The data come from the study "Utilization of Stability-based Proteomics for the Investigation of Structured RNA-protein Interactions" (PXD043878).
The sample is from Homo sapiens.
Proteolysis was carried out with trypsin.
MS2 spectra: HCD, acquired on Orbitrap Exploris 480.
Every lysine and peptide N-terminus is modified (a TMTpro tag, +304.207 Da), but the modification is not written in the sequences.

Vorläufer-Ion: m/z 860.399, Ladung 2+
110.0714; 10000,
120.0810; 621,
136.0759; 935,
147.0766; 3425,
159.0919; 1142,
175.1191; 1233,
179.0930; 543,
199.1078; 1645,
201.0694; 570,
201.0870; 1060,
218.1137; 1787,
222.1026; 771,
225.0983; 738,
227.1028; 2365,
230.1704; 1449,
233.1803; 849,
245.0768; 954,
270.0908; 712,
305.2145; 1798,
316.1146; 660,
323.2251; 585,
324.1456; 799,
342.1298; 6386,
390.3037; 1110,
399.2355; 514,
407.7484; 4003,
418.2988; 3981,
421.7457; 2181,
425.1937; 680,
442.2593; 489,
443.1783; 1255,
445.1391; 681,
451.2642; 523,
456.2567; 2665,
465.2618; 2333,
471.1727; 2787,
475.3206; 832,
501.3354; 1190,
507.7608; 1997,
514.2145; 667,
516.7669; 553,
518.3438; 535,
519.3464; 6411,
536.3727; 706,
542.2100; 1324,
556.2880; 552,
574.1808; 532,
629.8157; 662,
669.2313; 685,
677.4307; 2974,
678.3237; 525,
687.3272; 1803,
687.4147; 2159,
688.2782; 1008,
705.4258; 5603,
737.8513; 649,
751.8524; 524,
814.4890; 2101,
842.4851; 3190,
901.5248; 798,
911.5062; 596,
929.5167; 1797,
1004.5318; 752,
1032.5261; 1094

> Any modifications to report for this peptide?
No modifications to list.

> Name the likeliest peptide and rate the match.
1. LTWHSCPEDEAQ | 0.99

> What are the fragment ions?
110.0714,immonium H
519.3464,b2
342.1298,internal PED
705.4258,b3
418.2988,b1
147.0766,y1
842.4851,b4
677.4307,a3
471.1727,internal PEDE
227.1028,internal PE
687.4147,b3-H2O
814.4890,a4
507.7608,b6-H2O^2+
687.3272,b9^2+
305.2145,whole tag
929.5167,b5
218.1137,y2
199.1078,internal PE-CO
542.2100,internal PEDEA
501.3354,b2-H2O
159.0919,immonium W
390.3037,a1
1032.5261,b6
201.0870,y2-NH3
688.2782,y6
245.0768,internal ED
324.1456,internal WH
901.5248,a5
1004.5318,a6
225.0983,internal HS
445.1391,internal CPED
425.1937,internal TWH
629.8157,b8^2+
316.1146,internal DEA
911.5062,b5-H2O
201.0694,internal CP
516.7669,b6^2+
556.2880,b7-H2O^2+
678.3237,b9-H2O^2+
751.8524,b10^2+